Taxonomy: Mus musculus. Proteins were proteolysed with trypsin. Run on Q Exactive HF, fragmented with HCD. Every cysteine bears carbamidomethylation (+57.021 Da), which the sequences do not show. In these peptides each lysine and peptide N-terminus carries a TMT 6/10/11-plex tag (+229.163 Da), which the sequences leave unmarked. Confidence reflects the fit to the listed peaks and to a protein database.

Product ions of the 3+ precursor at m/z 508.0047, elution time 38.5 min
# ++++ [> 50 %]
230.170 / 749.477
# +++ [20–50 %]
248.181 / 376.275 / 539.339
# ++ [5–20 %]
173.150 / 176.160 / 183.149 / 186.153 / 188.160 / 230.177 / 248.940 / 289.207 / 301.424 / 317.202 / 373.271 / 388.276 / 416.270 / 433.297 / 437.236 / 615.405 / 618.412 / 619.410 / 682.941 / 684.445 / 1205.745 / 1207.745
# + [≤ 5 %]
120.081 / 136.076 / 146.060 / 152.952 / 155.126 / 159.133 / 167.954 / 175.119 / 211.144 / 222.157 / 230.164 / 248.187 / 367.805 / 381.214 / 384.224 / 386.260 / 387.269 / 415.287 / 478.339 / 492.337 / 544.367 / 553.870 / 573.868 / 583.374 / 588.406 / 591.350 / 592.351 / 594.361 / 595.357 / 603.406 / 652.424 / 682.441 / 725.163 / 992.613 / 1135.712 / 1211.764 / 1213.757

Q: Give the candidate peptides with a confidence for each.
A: SVKPIYK
Confidence in the match: almost certain, 99%

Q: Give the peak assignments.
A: 136.08 is imm Y; 230.17 is intact tag; 289.21 is a1; 317.20 is b1; 376.28 is y1; 387.27 is b3(2+); 388.28 is a2; 416.27 is b2; 492.34 is b5(2+); 539.34 is y2; 553.87 is y5(2+); 573.87 is b6(2+); 603.41 is y6(2+); 652.42 is y3; 749.48 is y4

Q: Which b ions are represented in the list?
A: b1, b2, b3, b5 and b6.